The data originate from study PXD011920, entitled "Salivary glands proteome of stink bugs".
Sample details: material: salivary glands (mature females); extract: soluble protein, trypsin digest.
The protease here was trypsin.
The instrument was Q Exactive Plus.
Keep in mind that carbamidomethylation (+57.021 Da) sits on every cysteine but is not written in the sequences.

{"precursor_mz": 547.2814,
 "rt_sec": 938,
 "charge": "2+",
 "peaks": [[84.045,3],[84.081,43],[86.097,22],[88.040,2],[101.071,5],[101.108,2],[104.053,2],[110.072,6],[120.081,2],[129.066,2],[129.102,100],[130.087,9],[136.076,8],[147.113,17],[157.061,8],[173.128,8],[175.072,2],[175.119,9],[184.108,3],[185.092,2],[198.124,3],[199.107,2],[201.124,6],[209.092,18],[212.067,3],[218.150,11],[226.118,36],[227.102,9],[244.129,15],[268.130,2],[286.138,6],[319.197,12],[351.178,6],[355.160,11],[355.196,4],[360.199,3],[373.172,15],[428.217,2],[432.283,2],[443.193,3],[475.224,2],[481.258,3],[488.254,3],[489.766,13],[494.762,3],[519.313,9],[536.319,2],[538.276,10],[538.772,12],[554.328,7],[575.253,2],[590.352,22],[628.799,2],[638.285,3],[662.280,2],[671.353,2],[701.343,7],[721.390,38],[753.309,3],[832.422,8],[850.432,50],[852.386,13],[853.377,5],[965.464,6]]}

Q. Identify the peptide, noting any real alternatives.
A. DKEMASLTAK
Certainty: very high, 99%

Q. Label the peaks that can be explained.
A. imm(E-18) = 84.05 | imm(K-17) = 84.08 | imm(L/I) = 86.10 | a1 = 88.04 | imm(K) = 101.11 | imm(M) = 104.05 | y1-18 = 129.10 | y1-17 = 130.09 | y1 = 147.11 | y2-17 = 201.12 | y2 = 218.15 | b2-18 = 226.12 | b2-17 = 227.10 | b2 = 244.13 | y3 = 319.20 | b3-18 = 355.16 | b3 = 373.17 | y4 = 432.28 | y9-17^2 = 481.26 | y9^2 = 489.77 | y5 = 519.31 | parent-18^2 = 538.28 | parent-17^2 = 538.77 | b5 = 575.25 | y6 = 590.35 | b6 = 662.28 | y7 = 721.39 | y8-18 = 832.42 | y8 = 850.43

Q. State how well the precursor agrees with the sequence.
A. Theory gives m/z 547.2815; the error is then -0.2 ppm.